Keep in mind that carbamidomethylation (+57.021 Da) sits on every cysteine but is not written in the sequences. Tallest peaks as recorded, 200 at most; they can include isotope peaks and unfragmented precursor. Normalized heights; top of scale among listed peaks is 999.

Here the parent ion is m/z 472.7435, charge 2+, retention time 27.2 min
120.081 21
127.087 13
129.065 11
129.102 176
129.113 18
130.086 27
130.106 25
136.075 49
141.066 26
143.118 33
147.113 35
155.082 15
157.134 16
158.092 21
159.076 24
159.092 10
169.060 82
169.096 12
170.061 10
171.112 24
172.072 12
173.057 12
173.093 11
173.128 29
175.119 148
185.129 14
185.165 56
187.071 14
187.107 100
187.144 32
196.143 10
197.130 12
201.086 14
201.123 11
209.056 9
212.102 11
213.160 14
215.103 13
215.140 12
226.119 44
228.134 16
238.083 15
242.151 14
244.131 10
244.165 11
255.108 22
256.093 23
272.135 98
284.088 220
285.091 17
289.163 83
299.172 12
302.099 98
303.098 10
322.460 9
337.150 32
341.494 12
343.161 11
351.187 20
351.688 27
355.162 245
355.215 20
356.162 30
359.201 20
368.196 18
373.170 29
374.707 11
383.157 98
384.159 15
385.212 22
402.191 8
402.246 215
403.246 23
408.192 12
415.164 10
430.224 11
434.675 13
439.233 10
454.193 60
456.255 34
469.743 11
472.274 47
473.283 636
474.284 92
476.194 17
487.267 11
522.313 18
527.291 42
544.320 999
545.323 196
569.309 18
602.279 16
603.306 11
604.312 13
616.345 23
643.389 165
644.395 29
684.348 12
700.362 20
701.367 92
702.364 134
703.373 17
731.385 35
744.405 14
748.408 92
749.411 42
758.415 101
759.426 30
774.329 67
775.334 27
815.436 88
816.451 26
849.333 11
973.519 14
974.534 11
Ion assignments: 129.11: imm. R | 143.12: internal VA-CO | 157.13: internal AL-CO | 158.09: y(1)-NH3 | 159.08: a(2) | 169.06: b(2)-H2O | 171.11: internal VA | 173.06: internal GD | 175.12: y(1) | 185.13: internal AL | 187.07: b(2) | 187.11: internal DV-CO | 215.10: internal DV | 228.13: internal LN | 242.15: internal VAA | 272.14: y(2)-NH3 | 284.09: b(3)-H2O | 285.09: b(3)-H2O M+1 | 289.16: y(2) | 299.17: internal ALN | 302.10: b(3) | 343.16: internal GDVA | 383.16: b(4)-H2O | 384.16: b(4)-H2O M+1 | 402.25: y(3) | 403.25: y(3) M+1 | 454.19: b(5)-H2O | 456.26: y(4)-NH3 | 527.29: y(5)-NH3 | 544.32: y(5) | 545.32: y(5) M+1 | 643.39: y(6) | 644.40: y(6) M+1 | 758.42: y(7) | 815.44: y(8)
Candidates, best first:
  EGDVAALNR, 99%
Mods: none
Formula: C38H65N13O15

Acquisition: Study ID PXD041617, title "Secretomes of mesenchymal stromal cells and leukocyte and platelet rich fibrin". Sample organism: Homo sapiens. Conditioned media (48 h supplement-free culture or L-PRF), 3 kDa ultrafiltration, BCA assay, 10 µg protein trypsin digested; 0.5 µg peptides on Ultimate 3000 nano-LC with Orbitrap Exploris 480, label-free quantitation. Recorded for this sample: material: L-PRF conditioned medium; extract: conditioned medium, 3 kDa ultrafiltration. Peptides were produced with trypsin as the protease. Fragmentation mode: HCD.